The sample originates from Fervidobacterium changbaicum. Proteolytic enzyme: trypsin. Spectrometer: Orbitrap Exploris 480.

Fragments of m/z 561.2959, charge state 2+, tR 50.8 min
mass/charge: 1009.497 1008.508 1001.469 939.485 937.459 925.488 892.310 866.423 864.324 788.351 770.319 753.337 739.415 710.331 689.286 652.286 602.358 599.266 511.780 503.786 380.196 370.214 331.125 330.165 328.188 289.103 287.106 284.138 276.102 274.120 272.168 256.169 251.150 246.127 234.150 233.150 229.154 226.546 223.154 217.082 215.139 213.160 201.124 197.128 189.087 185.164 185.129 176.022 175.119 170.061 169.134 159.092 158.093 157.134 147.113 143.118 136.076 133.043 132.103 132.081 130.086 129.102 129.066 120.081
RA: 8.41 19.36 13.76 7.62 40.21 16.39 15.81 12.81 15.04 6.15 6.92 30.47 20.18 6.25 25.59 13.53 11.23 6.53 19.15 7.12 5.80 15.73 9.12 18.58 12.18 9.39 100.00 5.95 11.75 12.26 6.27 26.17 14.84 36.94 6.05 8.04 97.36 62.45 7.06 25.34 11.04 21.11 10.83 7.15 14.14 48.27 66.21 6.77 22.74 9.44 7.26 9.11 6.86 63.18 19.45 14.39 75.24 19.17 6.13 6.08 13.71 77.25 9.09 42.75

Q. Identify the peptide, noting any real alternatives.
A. LAAITNDFEK (prob. 99%)

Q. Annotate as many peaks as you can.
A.
  120.081 immonium F
  129.102 y1-H2O
  130.086 y1-NH3
  147.113 y1
  157.134 a2
  185.129 b2
  256.169 b3
  331.125 internal TND
  652.286 y5
  753.337 y6
  866.423 y7
  937.459 y8
  1008.508 y9

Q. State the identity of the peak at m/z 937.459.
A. m/z 937.459 is due to y8, that is, the last 8 residues (AITNDFEK), charge 1+.

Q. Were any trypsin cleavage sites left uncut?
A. The peptide contains none.